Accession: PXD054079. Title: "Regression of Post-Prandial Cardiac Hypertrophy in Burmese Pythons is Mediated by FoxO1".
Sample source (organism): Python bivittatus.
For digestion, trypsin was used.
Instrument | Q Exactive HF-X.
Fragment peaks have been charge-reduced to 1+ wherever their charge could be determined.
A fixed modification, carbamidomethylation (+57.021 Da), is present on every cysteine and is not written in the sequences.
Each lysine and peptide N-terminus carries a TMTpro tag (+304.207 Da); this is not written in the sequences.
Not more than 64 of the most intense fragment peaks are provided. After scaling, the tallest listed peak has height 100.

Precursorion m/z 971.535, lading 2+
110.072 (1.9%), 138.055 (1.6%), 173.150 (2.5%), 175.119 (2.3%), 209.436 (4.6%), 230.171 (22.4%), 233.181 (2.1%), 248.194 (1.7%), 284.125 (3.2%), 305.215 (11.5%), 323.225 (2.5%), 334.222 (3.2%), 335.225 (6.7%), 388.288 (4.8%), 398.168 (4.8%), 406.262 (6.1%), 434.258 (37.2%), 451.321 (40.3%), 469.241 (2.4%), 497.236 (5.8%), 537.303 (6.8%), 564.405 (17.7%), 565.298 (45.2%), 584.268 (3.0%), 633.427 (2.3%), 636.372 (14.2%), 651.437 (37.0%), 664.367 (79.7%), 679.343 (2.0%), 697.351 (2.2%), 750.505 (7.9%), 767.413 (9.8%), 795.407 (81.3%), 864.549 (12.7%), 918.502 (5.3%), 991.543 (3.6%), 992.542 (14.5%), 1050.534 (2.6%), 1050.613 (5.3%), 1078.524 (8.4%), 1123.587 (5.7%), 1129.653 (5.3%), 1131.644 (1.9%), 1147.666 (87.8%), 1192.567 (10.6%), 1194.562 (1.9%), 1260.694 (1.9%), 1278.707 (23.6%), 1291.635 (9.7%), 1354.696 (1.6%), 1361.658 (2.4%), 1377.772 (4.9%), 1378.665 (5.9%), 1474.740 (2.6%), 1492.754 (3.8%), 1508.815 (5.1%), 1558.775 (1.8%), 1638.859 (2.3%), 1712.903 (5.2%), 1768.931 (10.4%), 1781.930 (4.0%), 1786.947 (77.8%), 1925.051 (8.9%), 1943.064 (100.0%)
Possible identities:
#1 EMVMPGENVSLK, probability 99%
Elemental formula: C72[13C]14H146N16[15N]4O25S2 | Monoisotopic mass: 1941.0561 Da | Share of listed intensity explained: 65% | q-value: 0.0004 | Protein match: Elongation factor Tu (TUFM, A0A9F2NV72) | Residues: 404-415 | Measured neutral mass: 1941.055 Da | Residues whose order the peaks leave open: G6-E7
Explained peaks:
110.072 (1.9%) "?", 138.055 (1.6%) "?", 173.150 (2.5%) "?", 175.119 (2.3%) "?", 209.436 (4.6%) "?", 230.171 (22.4%) "?", 233.181 (2.1%) "?", 248.194 (1.7%) "?", 284.125 (3.2%) "int. PGE", 305.215 (11.5%) "cleaved tag", 323.225 (2.5%) "?", 334.222 (3.2%) "?", 335.225 (6.7%) "?", 388.288 (4.8%) "?", 398.168 (4.8%) "int. PGEN", 406.262 (6.1%) "a_1", 434.258 (37.2%) "b_1", 451.321 (40.3%) "y_1", 469.241 (2.4%) "?", 497.236 (5.8%) "int. PGENV", 537.303 (6.8%) "a_2", 564.405 (17.7%) "y_2", 565.298 (45.2%) "b_2", 584.268 (3.0%) "int. PGENVS", 633.427 (2.3%) "y_3-H2O", 636.372 (14.2%) "a_3", 651.437 (37.0%) "y_3", 664.367 (79.7%) "b_3", 679.343 (2.0%) "?", 697.351 (2.2%) "?", 750.505 (7.9%) "y_4", 767.413 (9.8%) "a_4", 795.407 (81.3%) "b_4", 864.549 (12.7%) "y_5", 918.502 (5.3%) "?", 991.543 (3.6%) "?", 992.542 (14.5%) "?", 1050.534 (2.6%) "a_7", 1050.613 (5.3%) "y_7", 1078.524 (8.4%) "b_7", 1123.587 (5.7%) "?", 1129.653 (5.3%) "y_8-H2O", 1131.644 (1.9%) "?", 1147.666 (87.8%) "y_8", 1192.567 (10.6%) "b_8", 1194.562 (1.9%) "?", 1260.694 (1.9%) "y_9-H2O", 1278.707 (23.6%) "y_9", 1291.635 (9.7%) "b_9", 1354.696 (1.6%) "?", 1361.658 (2.4%) "?", 1377.772 (4.9%) "y_10", 1378.665 (5.9%) "b_10", 1474.740 (2.6%) "?", 1492.754 (3.8%) "?", 1508.815 (5.1%) "y_11", 1558.775 (1.8%) "?", 1638.859 (2.3%) "?", 1712.903 (5.2%) "?", 1768.931 (10.4%) "?", 1781.930 (4.0%) "?", 1786.947 (77.8%) "?", 1925.051 (8.9%) "?", 1943.064 (100.0%) "?"